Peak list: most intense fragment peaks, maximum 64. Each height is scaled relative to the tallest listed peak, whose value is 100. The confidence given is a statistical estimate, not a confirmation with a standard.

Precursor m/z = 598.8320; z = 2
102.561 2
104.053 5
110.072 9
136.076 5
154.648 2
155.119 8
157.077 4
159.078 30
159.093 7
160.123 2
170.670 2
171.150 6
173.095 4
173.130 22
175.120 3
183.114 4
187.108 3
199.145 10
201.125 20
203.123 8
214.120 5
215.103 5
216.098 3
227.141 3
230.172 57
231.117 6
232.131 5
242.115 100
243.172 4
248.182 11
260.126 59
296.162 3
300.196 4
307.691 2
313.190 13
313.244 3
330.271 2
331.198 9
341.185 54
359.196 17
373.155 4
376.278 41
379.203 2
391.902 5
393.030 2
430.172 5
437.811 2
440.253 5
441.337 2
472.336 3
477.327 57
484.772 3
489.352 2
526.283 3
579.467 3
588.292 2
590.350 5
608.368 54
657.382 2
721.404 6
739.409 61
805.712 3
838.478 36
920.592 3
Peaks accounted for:
* 376.278 = y1
* 477.327 = y2
* 608.368 = y3
* 739.409 = y4
* 838.478 = y5
* 159.078 = b2
* 260.126 = b3
* 359.196 = b4
* 721.404 = y4-H2O
* 242.115 = b3-H2O
* 341.185 = b4-H2O
* 440.253 = b5-H2O
* 232.131 = a3
* 331.198 = a4
* 171.150 = internal VV-CO
* 173.095 = internal AT
* 173.130 = internal TV-CO
* 183.114 = internal TV-H2O
* 199.145 = internal VV
* 201.125 = internal TV
* 203.123 = internal VM-CO
* 231.117 = internal VM
* 300.196 = internal TVV
* 104.053 = Imm-M
* 230.172 = tag ion
What it could be: {"SATVVMMTK[TMT6plex]": "99%"}
Mods: a TMT 6/10/11-plex tag on K9; Monoisotopic mass: 1195.6508 Da; Intensity explained: 81%; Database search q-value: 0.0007; Precursor neutral mass: 1195.649 Da

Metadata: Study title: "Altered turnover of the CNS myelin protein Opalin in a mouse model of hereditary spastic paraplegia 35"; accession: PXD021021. This sample is of Mus musculus origin. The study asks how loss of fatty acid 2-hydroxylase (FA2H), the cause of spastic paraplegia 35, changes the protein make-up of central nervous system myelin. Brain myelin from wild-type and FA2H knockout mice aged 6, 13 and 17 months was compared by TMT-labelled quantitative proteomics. Sample details: material: brain myelin; mixed conditions: wild type and FA2H knockout at 6, 13 and 17 months. The protease used was trypsin. Spectrometer: LTQ Orbitrap Velos. Processing: isotope clusters collapsed and converted to charge 1; other peaks left as measured.